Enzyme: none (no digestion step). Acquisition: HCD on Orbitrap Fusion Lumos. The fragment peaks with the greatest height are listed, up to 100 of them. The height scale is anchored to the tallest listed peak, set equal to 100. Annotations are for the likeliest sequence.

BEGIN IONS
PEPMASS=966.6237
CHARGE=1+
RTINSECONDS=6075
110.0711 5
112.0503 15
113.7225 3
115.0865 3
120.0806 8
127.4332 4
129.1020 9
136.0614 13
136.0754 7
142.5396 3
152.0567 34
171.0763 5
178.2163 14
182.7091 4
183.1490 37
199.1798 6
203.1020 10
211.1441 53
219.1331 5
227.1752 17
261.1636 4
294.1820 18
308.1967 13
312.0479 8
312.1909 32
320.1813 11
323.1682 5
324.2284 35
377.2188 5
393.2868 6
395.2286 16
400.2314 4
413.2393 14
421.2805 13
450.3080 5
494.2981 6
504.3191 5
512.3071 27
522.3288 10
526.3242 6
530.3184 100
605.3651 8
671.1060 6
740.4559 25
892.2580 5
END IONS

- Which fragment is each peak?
  m/z 219.1331: y(2)
m/z 320.1813: y(3)
m/z 530.3184: y(5)
m/z 740.4559: y(7)
m/z 227.1752: b(2)
m/z 324.2284: b(3)
m/z 512.3071: y(5)-H2O
m/z 199.1798: a(2)
m/z 294.1820: internal-PLT-H2O
m/z 308.1967: internal-PLP
m/z 312.1909: internal-PLT
m/z 413.2393: internal-PLTT
m/z 421.2805: internal-LPLP
m/z 522.3288: internal-PLPLT

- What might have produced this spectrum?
  #1 LLPLPLTTV: 99%

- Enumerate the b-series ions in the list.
  b2 and b3.

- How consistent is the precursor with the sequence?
  +0.3 ppm, based on a calculated m/z of 966.6234.

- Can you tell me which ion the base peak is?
  The peak at m/z 530.3184 is the ion y(5), which here means the last 5 residues (PLTTV), charge 1+.